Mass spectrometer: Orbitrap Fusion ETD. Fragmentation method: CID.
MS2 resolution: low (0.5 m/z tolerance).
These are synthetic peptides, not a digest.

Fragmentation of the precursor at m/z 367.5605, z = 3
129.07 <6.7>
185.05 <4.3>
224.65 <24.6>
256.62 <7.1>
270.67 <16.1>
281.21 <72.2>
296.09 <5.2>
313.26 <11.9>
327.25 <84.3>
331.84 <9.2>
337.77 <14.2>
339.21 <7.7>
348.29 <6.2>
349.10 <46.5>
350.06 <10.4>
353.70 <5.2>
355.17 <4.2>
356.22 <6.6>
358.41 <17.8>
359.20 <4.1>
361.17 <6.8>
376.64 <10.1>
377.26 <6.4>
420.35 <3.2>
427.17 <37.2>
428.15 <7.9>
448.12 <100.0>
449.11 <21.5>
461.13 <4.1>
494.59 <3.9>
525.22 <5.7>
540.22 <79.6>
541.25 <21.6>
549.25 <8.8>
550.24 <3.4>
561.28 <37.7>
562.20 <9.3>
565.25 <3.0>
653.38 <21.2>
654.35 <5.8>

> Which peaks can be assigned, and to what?
349.10 y3 | 448.12 y4 | 224.65 y4++ | 561.28 y5 | 281.21 y5++ | 337.77 y6++ | 356.22 b4 | 427.17 b5 | 540.22 b6 | 270.67 b6++ | 653.38 b7 | 327.25 b7++ | 376.64 b8++ | 420.35 b9++ | 339.21 b4-NH3 | 350.06 y3 13C | 428.15 b5 13C | 449.11 y4 13C | 541.25 b6 13C | 562.20 y5 13C | 654.35 b7 13C

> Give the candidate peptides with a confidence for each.
KAGVAILVSDK - firm, 99%

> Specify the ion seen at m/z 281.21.
m/z 281.21, ion y5++, the last 5 residues (LVSDK), charge 2+.

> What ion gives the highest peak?
The peak at m/z 448.12 is y4: the last 4 residues (VSDK), charge 1+.